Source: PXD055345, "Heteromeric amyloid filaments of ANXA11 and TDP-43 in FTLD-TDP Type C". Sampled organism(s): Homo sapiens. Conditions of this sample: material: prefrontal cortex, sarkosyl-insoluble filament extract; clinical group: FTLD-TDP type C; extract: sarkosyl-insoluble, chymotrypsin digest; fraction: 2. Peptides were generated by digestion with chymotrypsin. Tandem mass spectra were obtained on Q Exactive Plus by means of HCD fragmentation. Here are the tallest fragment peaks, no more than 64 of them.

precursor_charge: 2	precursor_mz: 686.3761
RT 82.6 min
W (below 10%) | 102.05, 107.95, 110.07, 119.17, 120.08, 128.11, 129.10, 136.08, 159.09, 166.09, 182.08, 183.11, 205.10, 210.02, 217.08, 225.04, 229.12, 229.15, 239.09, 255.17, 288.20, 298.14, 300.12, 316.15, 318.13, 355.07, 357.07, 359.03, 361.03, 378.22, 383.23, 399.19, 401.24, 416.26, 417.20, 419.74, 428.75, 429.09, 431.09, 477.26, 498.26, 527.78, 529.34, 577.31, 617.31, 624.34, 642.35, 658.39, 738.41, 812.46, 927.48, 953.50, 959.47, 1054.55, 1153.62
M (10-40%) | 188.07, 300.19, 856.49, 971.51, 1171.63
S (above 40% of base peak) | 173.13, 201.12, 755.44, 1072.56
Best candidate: SIVTDTPELQRL
How sure: 99%
Other possibilities: -
PTMs: none
Elemental formula: C59H102N16O21
Calculated mass: 1370.7405 Da
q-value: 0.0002
From protein: Isoform 2 of Nebulette (NEBL, O76041-2)
Organism: Homo sapiens
Neutral mass: 1370.738 Da
Annotated peaks: E immonium (102.05) | a2+ (173.13) | b2-H2O+ (183.11) | b2+ (201.12) | TD internal (217.08) | y2+ (288.20) | VTD-H2O internal (298.14) | TDT-H2O internal (300.12) | b3+ (300.19) | VTD internal (316.15) | TDT internal (318.13) | y6++ (378.22) | b4-H2O+ (383.23) | b4+ (401.24) | y3+ (416.26) | VTDT internal (417.20) | y7-H2O++ (419.74) | y7++ (428.75) | y8-H2O++ (477.26) | b5-H2O+ (498.26) | y9-H2O++ (527.78) | y4+ (529.34) | y10-H2O++ (577.31) | b6+ (617.31) | PELQR internal (624.34) | y5+ (658.39) | y6-NH3+ (738.41) | y6+ (755.44) | y7+ (856.49) | y8-H2O+ (953.50) | y8+ (971.51) | y9-H2O+ (1054.55) | y9+ (1072.56) | y10-H2O+ (1153.62) | y10+ (1171.63)